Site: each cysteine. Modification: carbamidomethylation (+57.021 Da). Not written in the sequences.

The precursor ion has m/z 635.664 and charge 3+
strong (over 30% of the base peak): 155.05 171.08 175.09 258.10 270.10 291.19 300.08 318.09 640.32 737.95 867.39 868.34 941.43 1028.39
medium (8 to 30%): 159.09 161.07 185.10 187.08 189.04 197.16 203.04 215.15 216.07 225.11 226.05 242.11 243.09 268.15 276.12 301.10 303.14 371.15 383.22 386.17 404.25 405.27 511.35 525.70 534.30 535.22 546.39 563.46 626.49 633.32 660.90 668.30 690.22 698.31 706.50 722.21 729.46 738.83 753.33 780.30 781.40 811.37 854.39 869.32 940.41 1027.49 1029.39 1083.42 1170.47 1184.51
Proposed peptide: STELPGK[Label:13C(6)15N(2)]NESTIEQIDK[Label:13C(6)15N(2)], almost certain, 99%
Modifications: a heavy SILAC label on K7 and a heavy SILAC label on K17; Protein match: Tyrosine-protein phosphatase non-receptor type 12 (PTPN12, Q05209); Species: Homo sapiens; Observed mass: 1903.970 Da
Assigned peaks: 737.95 [y13 2+], 300.08 [b3-H2O], 171.08 [b2-H2O], 941.43 [y8], 318.09 [b3], 640.32 [y5], 270.10 [y2], 155.05 [y1], 867.39 [b16-H2O 2+ or b16-NH3 2+], 161.07 [a2], 698.31 [b13 2+], 1184.51 [y10], 383.22 [y3], 189.04 [b2], 633.32 [b12 2+], 753.33 [y6], 660.90 [y11 2+], 511.35 [y4], 854.39 [y7]

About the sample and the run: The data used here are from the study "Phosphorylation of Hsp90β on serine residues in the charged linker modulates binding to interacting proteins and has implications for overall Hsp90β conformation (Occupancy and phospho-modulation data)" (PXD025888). The sample under study is from Homo sapiens. MS used: Orbitrap Fusion. Fragment m/z values are accurate only to about 0.5.